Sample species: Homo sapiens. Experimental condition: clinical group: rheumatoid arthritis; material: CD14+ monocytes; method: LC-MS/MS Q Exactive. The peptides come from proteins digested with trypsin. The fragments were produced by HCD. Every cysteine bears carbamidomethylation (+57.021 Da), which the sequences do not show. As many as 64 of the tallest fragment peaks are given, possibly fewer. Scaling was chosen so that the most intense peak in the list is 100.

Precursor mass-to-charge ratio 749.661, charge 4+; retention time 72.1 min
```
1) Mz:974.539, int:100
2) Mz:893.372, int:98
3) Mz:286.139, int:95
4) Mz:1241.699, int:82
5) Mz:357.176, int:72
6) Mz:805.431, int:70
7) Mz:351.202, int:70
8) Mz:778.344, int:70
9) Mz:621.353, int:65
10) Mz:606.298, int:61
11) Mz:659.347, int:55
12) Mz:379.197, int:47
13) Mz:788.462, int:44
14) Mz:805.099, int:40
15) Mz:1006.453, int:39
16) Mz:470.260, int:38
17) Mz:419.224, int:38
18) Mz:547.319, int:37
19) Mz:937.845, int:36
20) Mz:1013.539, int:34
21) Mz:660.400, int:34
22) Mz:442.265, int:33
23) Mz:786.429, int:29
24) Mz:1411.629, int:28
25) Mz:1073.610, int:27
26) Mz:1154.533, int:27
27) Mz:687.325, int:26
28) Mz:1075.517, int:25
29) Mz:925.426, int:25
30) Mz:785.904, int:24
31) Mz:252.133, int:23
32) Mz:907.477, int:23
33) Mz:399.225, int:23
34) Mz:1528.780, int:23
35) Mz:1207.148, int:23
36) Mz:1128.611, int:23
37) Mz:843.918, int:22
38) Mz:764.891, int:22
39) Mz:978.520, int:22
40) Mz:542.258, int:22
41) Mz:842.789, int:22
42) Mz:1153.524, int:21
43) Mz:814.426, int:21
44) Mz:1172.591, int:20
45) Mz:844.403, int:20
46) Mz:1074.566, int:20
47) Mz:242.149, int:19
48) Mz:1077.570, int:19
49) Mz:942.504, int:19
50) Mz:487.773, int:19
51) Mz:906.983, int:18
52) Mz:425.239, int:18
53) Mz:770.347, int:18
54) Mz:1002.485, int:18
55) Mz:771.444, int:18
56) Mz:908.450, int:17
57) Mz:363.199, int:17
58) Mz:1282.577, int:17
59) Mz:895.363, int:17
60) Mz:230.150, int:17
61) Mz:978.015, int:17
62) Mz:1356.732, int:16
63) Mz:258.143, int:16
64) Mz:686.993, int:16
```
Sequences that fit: {"ALGDLISATKAAAGKVGDDPAVWQLKNSAK": "near certain, 99%"}
Modified residues: none
Matched intensity: 53%
Cleavages seen: 19 of 29
From protein: Talin-1 (TLN1, Q9Y490)
Residues the ladder does not order: A1-L2, S7-K10, G14-K15, G17-D18, P20-A21, N27-K30
Identified fragments:
y4: 419.22
y5: 547.32
y6: 660.40
y7: 788.46
y8: 974.54
y8^2: 487.77
y9: 1073.61
y11: 1241.70
y11^2: 621.35
y12: 1356.73
y14: 1528.78
y14^2: 764.89
y15^2: 814.43
y17^2: 906.98
y18^2: 942.50
y19^2: 978.02
y20^2: 1013.54
y24^2: 1207.15
y24^3: 805.10
y25^3: 842.79
y28^3: 937.85
b3: 242.15
b4: 357.18
b5: 470.26
a5: 442.27
internal TK: 230.15
internal LGD: 286.14
internal LGDL: 399.23
y24^3 iso1: 805.43
y19^2 iso1: 978.52